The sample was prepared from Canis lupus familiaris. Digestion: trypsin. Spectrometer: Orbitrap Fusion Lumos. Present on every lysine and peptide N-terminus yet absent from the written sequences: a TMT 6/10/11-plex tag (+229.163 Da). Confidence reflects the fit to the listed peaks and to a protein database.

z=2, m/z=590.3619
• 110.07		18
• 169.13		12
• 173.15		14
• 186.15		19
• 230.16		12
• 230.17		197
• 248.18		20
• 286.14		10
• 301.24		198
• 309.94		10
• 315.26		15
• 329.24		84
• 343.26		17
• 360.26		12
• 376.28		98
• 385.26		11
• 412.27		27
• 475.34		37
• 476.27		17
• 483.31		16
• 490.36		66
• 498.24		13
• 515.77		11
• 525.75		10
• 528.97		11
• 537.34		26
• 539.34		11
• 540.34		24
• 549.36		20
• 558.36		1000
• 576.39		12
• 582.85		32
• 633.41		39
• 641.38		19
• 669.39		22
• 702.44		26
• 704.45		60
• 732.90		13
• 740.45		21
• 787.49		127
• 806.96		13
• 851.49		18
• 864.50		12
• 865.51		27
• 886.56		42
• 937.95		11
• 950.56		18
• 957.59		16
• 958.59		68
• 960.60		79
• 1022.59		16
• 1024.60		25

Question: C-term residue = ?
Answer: Lysine, K.

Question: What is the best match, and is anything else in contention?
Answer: VM(+15.99)AGTVK 99%

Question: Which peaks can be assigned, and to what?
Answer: 558.36 [parent-CH4SO++], 301.24 [a1+], 230.17 [tag ion], 787.49 [y6-CH4SO+], 376.28 [y1+], 329.24 [b1+], 704.45 [y5+], 633.41 [y4+], 475.34 [y2+], 412.27 [b2-CH4SO+], 540.34 [b4-CH4SO+], 740.45 [b6-CH4SO+], 641.38 [b5-CH4SO+], 851.49 [y6+], 476.27 [b2+], 483.31 [b3-CH4SO+], 576.39 [y3+]